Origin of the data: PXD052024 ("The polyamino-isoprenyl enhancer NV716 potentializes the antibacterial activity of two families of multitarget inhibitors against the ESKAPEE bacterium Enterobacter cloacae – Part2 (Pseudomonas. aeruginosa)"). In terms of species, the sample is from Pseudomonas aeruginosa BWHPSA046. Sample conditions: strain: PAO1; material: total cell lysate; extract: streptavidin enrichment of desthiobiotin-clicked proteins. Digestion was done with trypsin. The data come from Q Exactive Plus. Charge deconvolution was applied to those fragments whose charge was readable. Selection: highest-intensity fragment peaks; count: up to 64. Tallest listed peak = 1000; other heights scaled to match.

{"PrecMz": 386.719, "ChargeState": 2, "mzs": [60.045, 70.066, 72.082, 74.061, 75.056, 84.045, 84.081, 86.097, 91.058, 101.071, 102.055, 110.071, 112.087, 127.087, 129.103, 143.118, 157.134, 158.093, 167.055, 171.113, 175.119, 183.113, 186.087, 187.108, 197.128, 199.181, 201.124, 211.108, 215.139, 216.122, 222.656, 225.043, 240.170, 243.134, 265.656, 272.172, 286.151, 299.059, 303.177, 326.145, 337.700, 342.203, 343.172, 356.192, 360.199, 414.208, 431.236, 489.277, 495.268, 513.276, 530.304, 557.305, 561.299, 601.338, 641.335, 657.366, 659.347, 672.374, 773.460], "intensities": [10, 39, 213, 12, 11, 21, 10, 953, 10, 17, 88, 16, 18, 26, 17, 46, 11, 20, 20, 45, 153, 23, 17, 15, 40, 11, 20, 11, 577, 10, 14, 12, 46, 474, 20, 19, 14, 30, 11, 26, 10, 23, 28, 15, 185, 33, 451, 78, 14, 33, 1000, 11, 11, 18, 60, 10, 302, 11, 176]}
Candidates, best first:
1. LEVAGQR - 98%
Modifications: none
Molecular formula: C32H57N11O11
Calculated mass: 771.4239 Da
Species: Pseudomonas aeruginosa
Precursor neutral mass: 771.423 Da
Interpreted peaks:
  175.119 y1
  303.177 y2
  360.199 y3
  431.236 y4
  216.122 y4^2+
  530.304 y5
  265.656 y5^2+
  659.347 y6
  243.134 b2
  342.203 b3
  158.093 y1-17
  286.151 y2-17
  343.172 y3-17
  414.208 y4-17
  513.276 y5-17
  641.335 y6-18
  215.139 a2
  143.118 internal VA-28
  171.113 internal VA
  186.087 internal GQ
  356.192 internal VAGQ
  72.082 imm. V
  84.045 imm. E-18
  86.097 imm. L/I
  101.071 imm. Q
  102.055 imm. E
  112.087 imm. R-17